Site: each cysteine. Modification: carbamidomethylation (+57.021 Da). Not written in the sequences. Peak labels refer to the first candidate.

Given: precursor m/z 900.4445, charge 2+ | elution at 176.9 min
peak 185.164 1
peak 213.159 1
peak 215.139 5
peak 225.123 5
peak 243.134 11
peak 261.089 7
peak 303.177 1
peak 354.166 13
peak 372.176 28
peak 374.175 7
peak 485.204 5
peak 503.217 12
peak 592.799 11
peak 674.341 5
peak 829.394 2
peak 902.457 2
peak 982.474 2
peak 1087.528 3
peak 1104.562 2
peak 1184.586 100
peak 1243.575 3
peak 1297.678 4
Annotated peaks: {"303.177": "y2", "674.341": "y5", "902.457": "y7", "1087.528": "y9", "1184.586": "y10", "592.799": "y10²⁺", "1297.678": "y11", "243.134": "b2", "372.176": "b3", "503.217": "b4", "225.123": "b2-H2O", "354.166": "b3-H2O", "485.204": "b4-H2O", "215.139": "a2", "261.089": "internal EM", "374.175": "internal LEM"}
Candidate sequences:
* ELEMLPGQIDELEQR, 99%
PTMs: none
Theoretical neutral mass: 1798.8771 Da
Precursor mass error: -1.5 ppm
Matched intensity: 95%
Backbone bonds with an ion: 8 of 14
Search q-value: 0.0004
Source protein: ATP-binding protein Uup (uup, Q88L06)
Residues the ladder does not order: E1-L2, G7-Q8, I9-D10, E11-E13, Q14-R15

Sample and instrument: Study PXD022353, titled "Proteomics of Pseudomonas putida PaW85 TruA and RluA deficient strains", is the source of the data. Species: Pseudomonas putida KT2440. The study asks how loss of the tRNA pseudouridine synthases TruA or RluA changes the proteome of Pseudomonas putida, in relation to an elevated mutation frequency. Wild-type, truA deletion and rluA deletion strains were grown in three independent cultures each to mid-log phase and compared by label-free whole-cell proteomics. The sample: strain: PaW85 (KT2440 isogenic); material: whole cells; genotype: truA deletion; medium: M9 glucose + casamino acids; time: mid-log phase. Proteolysis: trypsin. The peptides were measured on LTQ Orbitrap XL.